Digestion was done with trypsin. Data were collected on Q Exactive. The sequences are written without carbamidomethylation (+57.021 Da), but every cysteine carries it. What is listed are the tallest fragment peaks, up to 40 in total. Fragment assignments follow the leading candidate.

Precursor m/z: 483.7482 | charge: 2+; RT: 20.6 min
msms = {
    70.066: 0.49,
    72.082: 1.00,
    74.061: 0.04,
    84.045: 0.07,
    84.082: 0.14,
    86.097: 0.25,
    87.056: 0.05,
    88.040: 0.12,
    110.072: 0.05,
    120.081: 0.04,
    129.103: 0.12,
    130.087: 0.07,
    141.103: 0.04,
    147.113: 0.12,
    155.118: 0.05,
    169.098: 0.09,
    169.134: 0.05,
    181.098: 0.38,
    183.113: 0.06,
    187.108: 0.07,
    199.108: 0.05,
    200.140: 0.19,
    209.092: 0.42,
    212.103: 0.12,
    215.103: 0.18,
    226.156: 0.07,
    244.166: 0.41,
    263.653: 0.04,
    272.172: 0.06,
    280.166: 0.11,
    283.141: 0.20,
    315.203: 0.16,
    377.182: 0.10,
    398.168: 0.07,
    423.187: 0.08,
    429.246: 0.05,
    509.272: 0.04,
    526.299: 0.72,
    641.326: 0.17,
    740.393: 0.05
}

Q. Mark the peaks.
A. 147.11 y_1 +K, 244.17 y_2 +P, 315.20 y_3 +A, 429.25 y_4 +N, 526.30 y_5 +P, 263.65 y_5(2+), 641.33 y_6 +D, 740.39 y_7 +V, 129.10 y_1-H2O, 130.09 y_1-NH3, 226.16 y_2-H2O, 509.27 y_5-NH3, 209.09 b_2-H2O, 423.19 b_4-H2O, 199.11 a_2, 141.10 internal-AP-CO, 169.10 internal-AP, 187.11 internal-VD-CO, 212.10 internal-PN, 215.10 internal-VD, 283.14 internal-PNA, 398.17 internal-DPNA, 70.07 imm(P), 72.08 imm(V), 84.05 imm(E-H2O), 84.08 imm(K-NH3), 87.06 imm(N), 88.04 imm(D)

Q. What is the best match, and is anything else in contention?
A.
  EPVDPNAPK (99%)

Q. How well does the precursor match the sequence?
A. We calculate m/z 483.7482, so the error is 0.0 ppm.